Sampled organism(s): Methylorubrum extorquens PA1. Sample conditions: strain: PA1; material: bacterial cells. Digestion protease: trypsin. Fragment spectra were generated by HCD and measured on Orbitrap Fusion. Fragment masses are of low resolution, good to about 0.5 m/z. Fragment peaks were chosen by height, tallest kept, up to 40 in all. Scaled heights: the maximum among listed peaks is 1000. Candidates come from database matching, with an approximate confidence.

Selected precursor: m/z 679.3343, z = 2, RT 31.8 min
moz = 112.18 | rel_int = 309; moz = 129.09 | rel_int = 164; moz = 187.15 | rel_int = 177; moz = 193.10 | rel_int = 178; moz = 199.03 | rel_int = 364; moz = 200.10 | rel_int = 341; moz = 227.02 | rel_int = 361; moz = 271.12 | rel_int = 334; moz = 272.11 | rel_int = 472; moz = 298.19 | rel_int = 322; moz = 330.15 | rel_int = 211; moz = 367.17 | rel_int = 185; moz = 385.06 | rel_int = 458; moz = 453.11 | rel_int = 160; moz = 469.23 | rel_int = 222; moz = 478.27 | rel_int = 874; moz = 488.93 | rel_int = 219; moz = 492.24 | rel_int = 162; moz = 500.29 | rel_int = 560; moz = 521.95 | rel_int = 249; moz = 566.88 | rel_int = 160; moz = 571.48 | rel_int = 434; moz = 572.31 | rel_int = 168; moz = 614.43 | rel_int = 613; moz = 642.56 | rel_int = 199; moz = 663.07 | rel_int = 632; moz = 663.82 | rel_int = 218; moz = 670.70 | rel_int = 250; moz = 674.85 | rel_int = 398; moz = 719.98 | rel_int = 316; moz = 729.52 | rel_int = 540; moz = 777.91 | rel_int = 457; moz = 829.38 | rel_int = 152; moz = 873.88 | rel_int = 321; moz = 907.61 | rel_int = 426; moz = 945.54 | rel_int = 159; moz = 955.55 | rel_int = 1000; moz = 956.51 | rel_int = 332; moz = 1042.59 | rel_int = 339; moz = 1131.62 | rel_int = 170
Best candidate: ESVSPESAAPVER
Match probability: 99%
Modified residues: none | Elemental formula: C56H92N16O23 | Calculated mass: 1356.6521 Da | Precursor mass error: +1.4 ppm | Share of listed intensity explained: 40% | Cleavages seen: 4 of 12
Peak identities: 199.03 = b(2)-H2O, 298.19 = b(3)-H2O, 478.27 = y(9)++, 500.29 = y(4) or b(5), 521.95 = y(10)++, 571.48 = y(5) or y(11)++, 642.56 = y(6), 670.70 = precursor-H2O++, 729.52 = y(7), 955.55 = y(9), 956.51 = y(9) 13C, 1042.59 = y(10)